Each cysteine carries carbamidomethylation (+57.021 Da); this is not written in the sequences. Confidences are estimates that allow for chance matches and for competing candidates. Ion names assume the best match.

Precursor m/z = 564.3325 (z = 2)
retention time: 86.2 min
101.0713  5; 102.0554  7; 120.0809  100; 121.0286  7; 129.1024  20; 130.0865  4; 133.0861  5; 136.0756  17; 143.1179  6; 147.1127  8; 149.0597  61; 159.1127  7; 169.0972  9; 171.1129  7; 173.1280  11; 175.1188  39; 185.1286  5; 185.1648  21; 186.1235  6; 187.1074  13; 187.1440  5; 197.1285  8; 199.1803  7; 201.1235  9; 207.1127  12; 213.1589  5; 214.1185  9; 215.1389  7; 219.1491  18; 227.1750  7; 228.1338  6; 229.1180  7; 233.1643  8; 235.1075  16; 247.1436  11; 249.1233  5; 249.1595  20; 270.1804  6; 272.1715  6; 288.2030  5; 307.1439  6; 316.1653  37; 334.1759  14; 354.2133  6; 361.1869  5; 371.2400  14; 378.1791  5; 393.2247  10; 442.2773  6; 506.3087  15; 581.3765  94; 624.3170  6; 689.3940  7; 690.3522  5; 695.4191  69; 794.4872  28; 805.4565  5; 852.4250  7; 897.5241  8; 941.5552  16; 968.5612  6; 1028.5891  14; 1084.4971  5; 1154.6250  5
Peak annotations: 175.1188 is y_1 +R | 371.2400 is y_3 +PV | 581.3765 is y_5 +PL | 695.4191 is y_6 +N | 794.4872 is y_7 +V | 941.5552 is y_8 +F | 1028.5891 is y_9 +S | 187.1074 is b_2 +VS | 334.1759 is b_3 +F | 354.2133 is y_3-NH3 | 169.0972 is b_2-H2O | 316.1653 is b_3-H2O | 159.1127 is a_2 | 186.1235 is internal-VN-CO | 197.1285 is internal-PV | 207.1127 is internal-SF-CO | 214.1185 is internal-VN | 219.1491 is internal-FV-CO | 235.1075 is internal-SF | 247.1436 is internal-FV | 361.1869 is internal-FVN | 120.0809 is imm(F)
Peptide call: VSFVNPLPVR
Est. probability: 99%
Molecular formula: C53H86N14O13; Share of listed intensity explained: 59%; Backbone bonds with an ion: 7 of 9; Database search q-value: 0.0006; Protein's organism: Stylophora pistillata; Neutral mass: 1126.650 Da

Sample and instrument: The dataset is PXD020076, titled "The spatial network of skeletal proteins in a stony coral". This sample is of Stylophora pistillata origin. Sample details: material: skeleton (cleaned skeletal powder); treatment: BS3 cross-linking; extract: EDTA-insoluble skeletal organic matrix. Protease: trypsin. Measured on Q Exactive HF.